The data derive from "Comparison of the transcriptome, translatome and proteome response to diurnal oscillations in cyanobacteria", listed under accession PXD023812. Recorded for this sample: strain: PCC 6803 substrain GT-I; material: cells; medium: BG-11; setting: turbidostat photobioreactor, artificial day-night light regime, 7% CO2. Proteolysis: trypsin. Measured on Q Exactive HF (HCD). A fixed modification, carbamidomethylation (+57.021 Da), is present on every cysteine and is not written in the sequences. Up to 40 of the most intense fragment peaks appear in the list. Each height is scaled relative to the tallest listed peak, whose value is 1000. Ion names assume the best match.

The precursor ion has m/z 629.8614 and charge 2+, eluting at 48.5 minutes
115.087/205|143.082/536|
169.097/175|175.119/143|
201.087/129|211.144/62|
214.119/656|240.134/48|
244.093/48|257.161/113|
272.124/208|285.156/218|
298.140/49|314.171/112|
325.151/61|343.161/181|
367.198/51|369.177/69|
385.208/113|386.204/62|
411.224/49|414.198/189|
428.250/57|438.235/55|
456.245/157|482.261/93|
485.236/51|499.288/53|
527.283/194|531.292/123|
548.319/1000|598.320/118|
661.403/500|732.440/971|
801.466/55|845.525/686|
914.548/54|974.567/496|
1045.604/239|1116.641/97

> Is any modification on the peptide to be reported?
Negative.

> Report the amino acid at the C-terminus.
Arginine (R).

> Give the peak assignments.
548.32,y(4)
732.44,y(6)
845.53,y(7)
214.12,b(3)
143.08,b(2)
661.40,y(5)
974.57,y(8)
1045.60,y(9)
285.16,b(4)
272.12,int(AAE)
115.09,a(2)
527.28,b(6)
414.20,b(5)
343.16,int(AAAE)
175.12,y(1)
201.09,int(AE)
531.29,y(4)-NH3
598.32,b(7)
257.16,a(4)
385.21,int(AAEL)
314.17,int(AEL)
1116.64,y(10)
386.20,a(5)
211.14,int(IP)
499.29,a(6)

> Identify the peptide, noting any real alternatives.
AAAAELAIPLYR (confidence 99%)